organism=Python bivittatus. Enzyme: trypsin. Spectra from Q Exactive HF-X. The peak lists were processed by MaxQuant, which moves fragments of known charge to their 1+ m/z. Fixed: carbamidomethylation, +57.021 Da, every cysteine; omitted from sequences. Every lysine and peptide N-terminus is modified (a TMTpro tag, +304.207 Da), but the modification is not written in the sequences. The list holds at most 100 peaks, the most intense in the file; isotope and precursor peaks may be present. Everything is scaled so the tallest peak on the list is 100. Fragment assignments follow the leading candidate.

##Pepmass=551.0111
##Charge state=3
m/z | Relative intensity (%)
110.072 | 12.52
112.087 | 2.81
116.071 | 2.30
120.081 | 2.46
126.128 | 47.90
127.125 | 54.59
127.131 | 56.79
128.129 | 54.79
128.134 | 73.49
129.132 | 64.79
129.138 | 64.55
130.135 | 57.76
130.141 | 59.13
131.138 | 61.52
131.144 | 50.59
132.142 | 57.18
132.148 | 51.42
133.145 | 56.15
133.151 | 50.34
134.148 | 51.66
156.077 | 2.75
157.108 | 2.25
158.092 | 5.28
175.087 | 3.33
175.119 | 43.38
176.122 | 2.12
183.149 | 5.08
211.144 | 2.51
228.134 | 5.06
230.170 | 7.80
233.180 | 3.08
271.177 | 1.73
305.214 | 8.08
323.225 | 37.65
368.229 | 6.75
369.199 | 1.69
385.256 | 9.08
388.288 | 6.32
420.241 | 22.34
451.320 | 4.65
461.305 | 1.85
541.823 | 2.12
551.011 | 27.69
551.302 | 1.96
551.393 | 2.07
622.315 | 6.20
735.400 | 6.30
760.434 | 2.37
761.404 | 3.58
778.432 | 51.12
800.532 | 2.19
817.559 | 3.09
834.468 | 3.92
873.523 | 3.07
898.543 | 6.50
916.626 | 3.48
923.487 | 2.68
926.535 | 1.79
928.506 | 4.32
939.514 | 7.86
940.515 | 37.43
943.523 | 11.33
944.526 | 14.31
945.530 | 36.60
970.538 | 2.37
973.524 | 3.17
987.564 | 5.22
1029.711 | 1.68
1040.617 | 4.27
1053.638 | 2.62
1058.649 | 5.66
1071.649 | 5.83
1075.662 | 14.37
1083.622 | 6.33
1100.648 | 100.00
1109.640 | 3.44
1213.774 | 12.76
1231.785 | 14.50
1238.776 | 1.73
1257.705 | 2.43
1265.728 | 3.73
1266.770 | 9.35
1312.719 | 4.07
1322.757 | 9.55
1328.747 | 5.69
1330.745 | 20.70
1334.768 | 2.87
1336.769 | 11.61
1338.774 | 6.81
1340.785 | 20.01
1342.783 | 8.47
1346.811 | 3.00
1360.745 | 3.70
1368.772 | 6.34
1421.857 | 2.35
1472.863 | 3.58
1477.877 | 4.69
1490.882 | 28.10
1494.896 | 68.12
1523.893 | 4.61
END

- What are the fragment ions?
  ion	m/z
y1+	175.12
y3+	385.26
y4+	817.56
y5+	916.63
y6+	1029.71
y7+	1231.79
b1+	420.24
b2+	622.32
b3+	735.40
b4+	834.47
b5+	1266.77
y1-H2O+	157.11
y1-NH3+	158.09
y2-NH3+	271.18
y3-NH3+	368.23
y4-NH3+	800.53
a5+	1238.78
parent+++	551.01
immonium R-NH3	112.09
whole tag	305.21
reporter	126.13
reporter	127.13
reporter	127.13
reporter	128.13
reporter	128.13
reporter	129.13
reporter	129.14
reporter	130.14
reporter	130.14
reporter	131.14
reporter	131.14
reporter	132.14
reporter	132.15
reporter	133.15
reporter	133.15
reporter	134.15
y1+ isotope	176.12

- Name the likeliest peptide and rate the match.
  1. DW[+15.9949]LVKPIR, highly likely, 90%